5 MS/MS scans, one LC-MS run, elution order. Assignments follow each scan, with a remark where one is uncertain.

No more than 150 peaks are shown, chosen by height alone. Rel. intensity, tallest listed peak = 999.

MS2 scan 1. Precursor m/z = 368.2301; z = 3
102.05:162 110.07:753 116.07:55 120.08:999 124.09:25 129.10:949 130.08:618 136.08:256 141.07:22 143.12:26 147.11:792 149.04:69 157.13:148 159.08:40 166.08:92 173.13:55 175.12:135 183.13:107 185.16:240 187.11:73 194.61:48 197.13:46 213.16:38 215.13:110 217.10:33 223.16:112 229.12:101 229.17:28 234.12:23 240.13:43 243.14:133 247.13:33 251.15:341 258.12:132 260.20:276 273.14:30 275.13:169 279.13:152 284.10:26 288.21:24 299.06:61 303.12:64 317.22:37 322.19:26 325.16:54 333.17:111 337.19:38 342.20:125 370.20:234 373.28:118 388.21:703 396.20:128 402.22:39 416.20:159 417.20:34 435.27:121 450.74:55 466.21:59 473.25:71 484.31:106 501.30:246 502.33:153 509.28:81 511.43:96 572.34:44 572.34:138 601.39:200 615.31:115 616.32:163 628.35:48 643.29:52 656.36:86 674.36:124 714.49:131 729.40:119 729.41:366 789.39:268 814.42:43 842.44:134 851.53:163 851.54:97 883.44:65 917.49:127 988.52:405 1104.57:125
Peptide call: LHHIVELLK isolated at M+1
Certainty: 0.90
Labelled peaks:
129.10: y1-H2O
147.11: y1
110.07: imm(H)
388.21: b3
729.41: b6
251.15: b2
260.20: y2
370.20: b3-H2O
601.39: y5
851.53: y7
102.05: imm(E)
342.20: internal IVE
373.28: y3
223.16: a2
484.31: y4-H2O
194.61: b3++

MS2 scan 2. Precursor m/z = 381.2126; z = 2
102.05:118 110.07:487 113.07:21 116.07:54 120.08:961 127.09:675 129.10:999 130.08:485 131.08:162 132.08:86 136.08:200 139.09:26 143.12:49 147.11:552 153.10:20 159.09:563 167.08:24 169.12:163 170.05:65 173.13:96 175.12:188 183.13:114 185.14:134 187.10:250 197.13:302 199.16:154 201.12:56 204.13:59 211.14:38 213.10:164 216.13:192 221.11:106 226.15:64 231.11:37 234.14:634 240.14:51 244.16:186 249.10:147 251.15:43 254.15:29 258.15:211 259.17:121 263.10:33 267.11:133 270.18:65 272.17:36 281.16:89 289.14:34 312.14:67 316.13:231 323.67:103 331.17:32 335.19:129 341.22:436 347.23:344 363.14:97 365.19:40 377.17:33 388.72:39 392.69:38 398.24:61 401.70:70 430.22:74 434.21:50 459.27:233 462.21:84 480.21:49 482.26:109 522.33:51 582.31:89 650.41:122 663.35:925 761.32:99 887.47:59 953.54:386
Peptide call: no reliable match

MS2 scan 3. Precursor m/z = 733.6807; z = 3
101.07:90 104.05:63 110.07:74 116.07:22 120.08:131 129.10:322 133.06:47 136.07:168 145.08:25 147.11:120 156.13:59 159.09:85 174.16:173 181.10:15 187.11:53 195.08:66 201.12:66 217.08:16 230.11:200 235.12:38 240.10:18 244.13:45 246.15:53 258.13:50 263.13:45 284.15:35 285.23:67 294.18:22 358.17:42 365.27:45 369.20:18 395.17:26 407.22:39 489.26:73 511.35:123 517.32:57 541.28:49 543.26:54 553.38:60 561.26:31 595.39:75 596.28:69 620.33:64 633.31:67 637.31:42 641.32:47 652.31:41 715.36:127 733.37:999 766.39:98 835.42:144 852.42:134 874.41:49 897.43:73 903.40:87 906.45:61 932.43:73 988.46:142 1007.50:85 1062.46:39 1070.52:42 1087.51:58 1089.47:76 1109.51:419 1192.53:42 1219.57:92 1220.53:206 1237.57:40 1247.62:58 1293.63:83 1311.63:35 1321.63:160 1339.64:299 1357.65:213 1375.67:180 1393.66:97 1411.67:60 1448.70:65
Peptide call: no confident match

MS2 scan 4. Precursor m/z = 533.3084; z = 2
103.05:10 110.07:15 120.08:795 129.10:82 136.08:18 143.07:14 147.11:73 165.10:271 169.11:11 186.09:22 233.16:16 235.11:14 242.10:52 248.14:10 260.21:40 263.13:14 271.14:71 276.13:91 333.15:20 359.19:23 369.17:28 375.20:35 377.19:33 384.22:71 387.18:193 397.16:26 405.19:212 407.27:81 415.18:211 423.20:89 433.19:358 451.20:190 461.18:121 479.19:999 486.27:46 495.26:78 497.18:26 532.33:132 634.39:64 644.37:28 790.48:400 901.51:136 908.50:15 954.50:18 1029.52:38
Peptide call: FQGVNLFIK
Certainty: 0.70
Labelled peaks:
120.08: imm(F)
790.48: y7
901.51: y8-NH3
276.13: b2
129.10: y1-H2O
407.27: y3
147.11: y1
384.22: internal GVNL
271.14: internal GVN
634.39: y5
375.20: internal NLF
333.15: b3
248.14: a2

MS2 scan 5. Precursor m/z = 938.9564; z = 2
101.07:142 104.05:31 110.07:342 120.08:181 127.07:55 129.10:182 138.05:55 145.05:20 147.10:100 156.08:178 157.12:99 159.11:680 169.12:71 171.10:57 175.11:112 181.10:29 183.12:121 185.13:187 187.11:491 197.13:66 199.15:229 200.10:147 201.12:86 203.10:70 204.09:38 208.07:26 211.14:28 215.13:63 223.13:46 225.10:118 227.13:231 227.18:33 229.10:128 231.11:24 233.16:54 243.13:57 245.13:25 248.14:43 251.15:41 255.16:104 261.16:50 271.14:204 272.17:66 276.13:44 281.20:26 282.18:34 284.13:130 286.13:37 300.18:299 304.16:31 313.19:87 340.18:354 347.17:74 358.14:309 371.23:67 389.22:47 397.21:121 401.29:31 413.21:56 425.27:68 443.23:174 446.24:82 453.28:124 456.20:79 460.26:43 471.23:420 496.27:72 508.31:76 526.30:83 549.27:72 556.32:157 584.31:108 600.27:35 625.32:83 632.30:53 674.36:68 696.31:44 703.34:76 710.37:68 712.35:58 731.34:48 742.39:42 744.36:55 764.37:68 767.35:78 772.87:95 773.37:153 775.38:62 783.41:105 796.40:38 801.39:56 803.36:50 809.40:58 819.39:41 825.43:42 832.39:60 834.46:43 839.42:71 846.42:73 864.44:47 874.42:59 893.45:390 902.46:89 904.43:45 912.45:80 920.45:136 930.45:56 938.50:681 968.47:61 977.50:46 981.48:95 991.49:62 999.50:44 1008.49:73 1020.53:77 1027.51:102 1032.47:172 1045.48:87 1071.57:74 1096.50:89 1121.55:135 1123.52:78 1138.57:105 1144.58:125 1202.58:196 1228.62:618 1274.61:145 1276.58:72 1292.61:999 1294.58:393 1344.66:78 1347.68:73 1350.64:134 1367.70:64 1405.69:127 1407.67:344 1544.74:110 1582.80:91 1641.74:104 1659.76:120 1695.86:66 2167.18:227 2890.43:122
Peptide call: no peptide assigned

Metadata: The proteins had been digested by trypsin.